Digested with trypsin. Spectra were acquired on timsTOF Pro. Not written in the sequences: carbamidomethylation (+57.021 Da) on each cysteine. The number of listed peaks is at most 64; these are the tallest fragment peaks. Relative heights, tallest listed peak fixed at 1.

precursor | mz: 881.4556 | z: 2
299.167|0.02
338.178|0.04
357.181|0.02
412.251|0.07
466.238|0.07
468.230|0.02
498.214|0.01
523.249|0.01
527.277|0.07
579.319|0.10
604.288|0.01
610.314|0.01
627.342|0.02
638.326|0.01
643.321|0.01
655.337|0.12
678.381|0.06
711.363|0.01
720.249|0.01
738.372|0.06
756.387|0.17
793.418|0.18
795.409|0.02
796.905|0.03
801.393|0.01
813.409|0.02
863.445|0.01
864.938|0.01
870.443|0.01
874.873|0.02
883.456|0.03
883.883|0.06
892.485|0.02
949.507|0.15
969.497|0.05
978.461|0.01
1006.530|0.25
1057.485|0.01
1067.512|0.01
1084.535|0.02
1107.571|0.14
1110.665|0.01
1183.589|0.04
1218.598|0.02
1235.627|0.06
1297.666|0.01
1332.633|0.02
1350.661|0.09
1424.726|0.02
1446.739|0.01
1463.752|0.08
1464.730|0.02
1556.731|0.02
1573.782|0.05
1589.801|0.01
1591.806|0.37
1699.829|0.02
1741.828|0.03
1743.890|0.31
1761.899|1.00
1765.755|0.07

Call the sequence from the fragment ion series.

Charge 2+ and m/z 881.4556 put the neutral mass of the precursor at 1760.897 Da.

y ions: C-terminus first, starting mass water plus a proton (19.018):
y2 338.178: +319.160 = a gap, perhaps R + Y
y3 466.238: +128.060 = Q
y4 579.319: +113.081 = L/I
y5 678.381: +99.062 = V
y6 793.418: +115.037 = D
y7 892.485: +99.067 = V
y8 949.507: +57.022 = G
y9 1006.530: +57.023 = G
y10 1107.571: +101.041 = T
y11 1235.627: +128.056 = Q
y12 1350.661: +115.034 = D
y13 1463.752: +113.091 = L/I
y14 1591.806: +128.054 = Q
Remaining mass between the last y ion and MH+: 170.10 = a gap, perhaps A + V, or G + L/I

b series, N-terminal end first, starting from the mass of a proton (1.007):
b? 299.167: +298.160 = an unread stretch
b? 412.251: +113.084 = L/I
b? 527.277: +115.026 = D
b? 655.337: +128.060 = Q
b? 756.387: +101.050 = T
b? 813.409: +57.022 = G
b? 870.443: +57.034 = G
b? 969.497: +99.054 = V
b? 1084.535: +115.038 = D
b? 1183.589: +99.054 = V
b? 1424.726: +241.137 = a gap, perhaps L/I + Q
From the end of the b ladder to the whole peptide (MH+, less water): 319.17 = a gap, perhaps R + Y

What the steps support is [gap 170.10]QLDQTGGVDVLQ[gap 319.160]; they leave the rest open. Mass does not tell L from I, so L stands for either.

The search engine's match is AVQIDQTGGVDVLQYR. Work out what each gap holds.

170.10 = AV (calculated 170.106)
319.160 = YR (calculated 319.164)
Calculated mass 1760.906 Da; observed 1760.897 Da.

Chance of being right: 99%
Annotation: 338.178 y2, 466.238 y3, 579.319 y4, 678.381 y5, 793.418 y6, 892.485 y7, 949.507 y8, 1006.530 y9, 1107.571 y10, 1235.627 y11, 1350.661 y12, 1463.752 y13, 1591.806 y14, 299.167 b3, 412.251 b4, 527.277 b5, 655.337 b6, 756.387 b7, 813.409 b8, 870.443 b9, 969.497 b10, 1084.535 b11, 1183.589 b12, 1424.726 b14, 1218.598 y11-NH3, 1332.633 y12-H2O, 1446.739 y13-NH3, 1573.782 y14-H2O, 638.326 b6-NH3, 738.372 b7-H2O, 795.409 b8-H2O, 1067.512 b11-NH3, 627.342 a6, 1761.899 prec